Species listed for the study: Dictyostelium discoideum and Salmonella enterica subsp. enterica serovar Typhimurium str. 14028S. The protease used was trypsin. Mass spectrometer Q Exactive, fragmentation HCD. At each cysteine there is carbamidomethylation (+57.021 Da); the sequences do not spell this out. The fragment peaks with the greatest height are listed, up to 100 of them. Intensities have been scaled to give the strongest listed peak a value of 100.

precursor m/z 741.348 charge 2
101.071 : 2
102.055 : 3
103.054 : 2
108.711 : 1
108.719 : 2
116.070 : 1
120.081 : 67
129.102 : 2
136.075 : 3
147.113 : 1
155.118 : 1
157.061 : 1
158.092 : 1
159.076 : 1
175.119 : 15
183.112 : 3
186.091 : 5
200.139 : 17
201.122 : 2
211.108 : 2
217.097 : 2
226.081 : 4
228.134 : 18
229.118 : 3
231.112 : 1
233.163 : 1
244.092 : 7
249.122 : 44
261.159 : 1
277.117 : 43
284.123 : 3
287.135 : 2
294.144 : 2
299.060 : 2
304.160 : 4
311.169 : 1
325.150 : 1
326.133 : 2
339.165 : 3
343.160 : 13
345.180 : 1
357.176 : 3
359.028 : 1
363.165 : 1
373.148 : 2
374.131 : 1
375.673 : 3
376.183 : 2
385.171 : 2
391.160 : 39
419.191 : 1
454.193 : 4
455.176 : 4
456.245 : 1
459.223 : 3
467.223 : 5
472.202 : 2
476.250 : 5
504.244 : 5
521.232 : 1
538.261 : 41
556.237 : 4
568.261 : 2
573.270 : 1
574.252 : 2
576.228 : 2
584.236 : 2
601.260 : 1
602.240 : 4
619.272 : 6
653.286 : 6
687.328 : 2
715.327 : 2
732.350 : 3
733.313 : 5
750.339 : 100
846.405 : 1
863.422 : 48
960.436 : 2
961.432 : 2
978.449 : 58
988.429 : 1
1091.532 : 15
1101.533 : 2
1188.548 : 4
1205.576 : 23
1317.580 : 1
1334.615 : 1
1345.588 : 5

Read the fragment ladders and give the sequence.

A precursor at m/z 741.348 with charge 2+ means a neutral mass of 1480.681 Da.

Series: y; read from: C-terminus; start: water plus a proton (19.018):
y1 175.119: +156.101 = R
y2 304.160: +129.041 = E
y3 467.223: +163.063 = Y
y4 538.261: +71.038 = A
y5 653.286: +115.025 = D
y6 750.339: +97.053 = P
y7 863.422: +113.083 = L/I
y8 978.449: +115.027 = D
y9 1091.532: +113.083 = L/I
y10 1205.576: +114.044 = N
y11 1334.615: +129.039 = E
Last y ion to MH+: 147.07 = F

The b ions, taken from the N-terminus, build up from a proton (1.007):
b2 277.117: +276.110 = a mass that would fit E + F
b3 391.160: +114.043 = N
b4 504.244: +113.084 = L/I
b5 619.272: +115.028 = D
b6 732.350: +113.078 = L/I

With a calculated mass of 1480.683 Da, FENLDLPDAYER is the matched peptide. These steps cannot tell L from I.

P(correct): 99%
Peaks accounted for: 750.339 is y6, 120.081 is imm(F), 978.449 is y8, 863.422 is y7, 249.122 is a2, 277.117 is b2, 538.261 is y4, 391.160 is b3, 1205.576 is y10, 228.134 is NL internal, 200.139 is NL-CO internal, 175.119 is y1, 1091.532 is y9, 343.160 is NLD internal, 244.092 is EN internal, 619.272 is b5, 653.286 is y5, 467.223 is y3, 504.244 is b4, 733.313 is y6-NH3, 476.250 is a4, 1188.548 is y10-NH3, 226.081 is EN-H2O internal, 602.240 is b5-NH3, 304.160 is y2, 339.165 is ENL-H2O internal, 375.673 is y6^2, 284.123 is PDA internal, 136.075 is imm(Y), 229.118 is LD internal, 357.176 is ENL internal, 102.055 is imm(E), 732.350 is b6, 373.148 is b3-H2O, 715.327 is b6-NH3, 201.122 is LD-CO internal, 472.202 is ENLD internal, 960.436 is y8-H2O, 576.228 is PDAYE internal, 287.135 is y2-NH3, 363.165 is a3, 1334.615 is y11, 601.260 is b5-H2O, 1317.580 is y11-NH3, 158.092 is y1-NH3, 456.245 is NLDL internal, 521.232 is y4-NH3, 374.131 is b3-NH3